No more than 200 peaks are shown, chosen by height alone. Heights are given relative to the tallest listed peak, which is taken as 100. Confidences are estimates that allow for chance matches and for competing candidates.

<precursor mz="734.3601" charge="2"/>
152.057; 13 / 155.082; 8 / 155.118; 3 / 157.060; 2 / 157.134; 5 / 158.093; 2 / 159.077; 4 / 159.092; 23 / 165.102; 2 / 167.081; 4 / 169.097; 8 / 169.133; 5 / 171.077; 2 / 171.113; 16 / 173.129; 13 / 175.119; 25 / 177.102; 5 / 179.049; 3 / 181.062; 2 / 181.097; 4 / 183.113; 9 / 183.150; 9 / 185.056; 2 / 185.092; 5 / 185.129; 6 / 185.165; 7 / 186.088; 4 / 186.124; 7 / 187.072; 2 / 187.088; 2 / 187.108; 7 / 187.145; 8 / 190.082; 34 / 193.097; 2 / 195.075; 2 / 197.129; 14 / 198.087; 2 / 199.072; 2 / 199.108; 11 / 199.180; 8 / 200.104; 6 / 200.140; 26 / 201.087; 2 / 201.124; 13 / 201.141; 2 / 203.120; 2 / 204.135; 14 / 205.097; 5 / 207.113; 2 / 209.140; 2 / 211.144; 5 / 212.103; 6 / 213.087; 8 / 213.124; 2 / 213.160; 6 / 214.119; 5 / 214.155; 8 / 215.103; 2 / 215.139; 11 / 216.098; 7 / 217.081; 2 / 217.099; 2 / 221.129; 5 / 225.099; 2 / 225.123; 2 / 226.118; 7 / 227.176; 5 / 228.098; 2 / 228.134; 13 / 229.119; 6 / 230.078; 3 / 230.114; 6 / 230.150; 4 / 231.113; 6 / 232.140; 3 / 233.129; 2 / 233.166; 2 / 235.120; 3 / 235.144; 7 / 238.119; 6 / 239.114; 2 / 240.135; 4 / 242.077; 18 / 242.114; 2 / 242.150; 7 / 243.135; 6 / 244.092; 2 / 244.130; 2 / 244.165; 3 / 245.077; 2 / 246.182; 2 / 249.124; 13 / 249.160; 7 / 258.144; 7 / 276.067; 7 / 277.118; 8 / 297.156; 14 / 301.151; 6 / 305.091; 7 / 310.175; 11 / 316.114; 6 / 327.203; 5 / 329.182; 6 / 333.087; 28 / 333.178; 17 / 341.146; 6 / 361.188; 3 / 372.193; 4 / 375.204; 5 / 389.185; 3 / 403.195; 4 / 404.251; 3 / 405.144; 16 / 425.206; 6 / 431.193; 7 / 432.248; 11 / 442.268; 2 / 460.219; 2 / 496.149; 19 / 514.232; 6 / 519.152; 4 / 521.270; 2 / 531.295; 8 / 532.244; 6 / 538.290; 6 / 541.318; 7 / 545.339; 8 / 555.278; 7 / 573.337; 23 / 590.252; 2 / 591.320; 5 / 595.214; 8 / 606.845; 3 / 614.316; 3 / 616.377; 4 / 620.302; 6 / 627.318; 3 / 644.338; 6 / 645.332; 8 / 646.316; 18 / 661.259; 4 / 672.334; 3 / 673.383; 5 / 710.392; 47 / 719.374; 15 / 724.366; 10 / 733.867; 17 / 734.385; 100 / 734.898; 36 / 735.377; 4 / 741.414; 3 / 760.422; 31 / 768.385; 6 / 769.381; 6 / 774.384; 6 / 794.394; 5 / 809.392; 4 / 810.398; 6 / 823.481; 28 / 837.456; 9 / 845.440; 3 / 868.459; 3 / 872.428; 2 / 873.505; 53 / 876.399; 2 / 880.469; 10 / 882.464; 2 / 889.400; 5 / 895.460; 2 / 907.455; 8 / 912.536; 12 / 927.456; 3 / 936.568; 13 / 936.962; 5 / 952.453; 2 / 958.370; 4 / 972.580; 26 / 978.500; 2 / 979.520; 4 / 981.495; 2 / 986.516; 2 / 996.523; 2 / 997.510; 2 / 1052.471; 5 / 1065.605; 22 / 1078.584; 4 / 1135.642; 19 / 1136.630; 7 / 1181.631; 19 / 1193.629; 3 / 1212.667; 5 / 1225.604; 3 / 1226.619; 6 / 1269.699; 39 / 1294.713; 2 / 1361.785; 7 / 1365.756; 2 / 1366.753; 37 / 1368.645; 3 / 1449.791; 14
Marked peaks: 333.178 is y3 +GEK, 432.248 is y4 +V, 545.339 is y5 +L, 673.383 is y6 +Q, 760.422 is y7 +S, 873.505 is y8 +L, 972.580 is y9 +V, 1135.642 is y10 +Y, 333.087 is b2 +[Carbamidomethyl]-DC[Carbamidomethyl], 496.149 is b3 +Y, 595.214 is b4 +V, 258.144 is y2-H2O, 305.091 is a2
Sequence: [Carbamidomethyl]-DC[Carbamidomethyl]YVLSQLVGEK (confidence 80%) or D[Carbamidomethyl]C[Carbamidomethyl]YVLSQLVGEK (confidence 10%)
The fragments leave the site open.
From protein: Arsenite methyltransferase (As3mt, Q91WU5) | Position in protein: 85-96 | Measured neutral mass: 1466.706 Da

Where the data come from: The sample was obtained from Mus musculus. The sample: strain: NOD; material: pancreatic islets. Proteins were cut into peptides with trypsin. Note that the instrument was timsTOF. Fragment m/z values are singly charged equivalents where a charge could be assigned, and as recorded otherwise.